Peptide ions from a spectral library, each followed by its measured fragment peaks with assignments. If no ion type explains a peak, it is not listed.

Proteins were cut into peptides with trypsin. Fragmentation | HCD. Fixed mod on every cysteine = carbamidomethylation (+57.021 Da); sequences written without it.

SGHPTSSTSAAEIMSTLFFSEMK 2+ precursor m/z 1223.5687
235.12	0.14 [internal HP]
264.11	0.31 [b3-H2O]
278.15	0.26 [y2]
282.12	1.00 [b3]
389.18	0.09 [y3-H2O]
480.22	0.13 [b5]
494.23	0.31 [y4]
557.25	0.08 [b12++]
567.26	0.10 [b6]
613.79	0.13 [b13++]
636.28	0.09 [b7-H2O]
641.30	0.39 [y5]
654.29	0.08 [b7]
679.31	0.08 [b14++]
679.81	0.10 [b14++ 13C]
788.36	0.37 [y6]
895.39	0.11 [b10-H2O]
901.45	0.11 [y7]
913.41	0.09 [b10]
984.44	0.13 [b11]
1002.49	0.14 [y8]
1083.02	0.10 [y20++]
1089.53	0.19 [y9]
1113.48	0.35 [b12]
1214.57	0.09 [prec-H2O++]
1220.58	0.20 [y10]
1226.57	0.26 [b13]
1333.65	0.11 [y11]
1334.66	0.13 [y11 13C]
1357.60	0.13 [b14]
1462.68	0.10 [y12]
1463.70	0.11 [y12 13C]
1533.73	0.16 [y13]
1604.77	0.16 [y14]
1691.80	0.14 [y15]
1692.81	0.18 [y15 13C]
1792.85	0.11 [y16]
1793.84	0.14 [y16 13C]
1879.87	0.09 [y17]
1966.90	0.09 [y18]
1967.91	0.12 [y18 13C]
2067.96	0.08 [y19]
2165.02	0.40 [y20]
Confidence: 0.99

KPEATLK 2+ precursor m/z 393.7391
70.07	0.09 [immonium P]
74.06	0.03 [immonium T]
84.05	0.02 [immonium E-H2O]
84.08	1.00 [immonium K-NH3]
86.10	0.13 [immonium L/I]
101.11	0.04 [a1]
102.06	0.02 [immonium E]
129.10	0.33 [y1-H2O]
130.09	0.24 [y1-NH3]
147.11	0.49 [y1]
226.16	0.01 [b2]
260.20	0.02 [y2]
298.14	0.04 [internal PEA]
329.69	0.06 [y6++]
337.19	0.02 [b3-H2O]
361.25	0.03 [y3]
385.23	0.06 [prec-NH3++]
399.19	0.04 [internal PEAT]
432.28	0.03 [y4]
509.28	0.01 [b5-H2O]
527.28	0.02 [b5]
561.33	0.02 [y5]
640.36	0.03 [b6]
658.38	0.21 [y6]
Confidence: 0.99

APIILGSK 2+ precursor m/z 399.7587
70.07	0.72 [immonium P]
84.08	0.12 [immonium K-NH3]
86.10	1.00 [immonium L/I]
129.10	0.14 [y1-H2O]
130.09	0.07 [y1-NH3]
141.10	0.27 [a2]
143.12	0.04 [internal LG-CO]
147.11	0.14 [y1]
169.10	0.21 [b2]
171.11	0.04 [internal LG]
183.15	0.29 [internal PI-CO]
199.18	0.06 [internal II-CO]
211.14	0.17 [internal PI]
227.18	0.05 [internal II]
234.14	0.06 [y2]
282.18	0.03 [b3]
291.17	0.16 [y3]
324.23	0.05 [internal PII]
364.24	0.36 [y7++]
404.25	0.19 [y4]
517.33	0.29 [y5]
630.42	0.22 [y6]
727.47	0.06 [y7]
Confidence: 0.99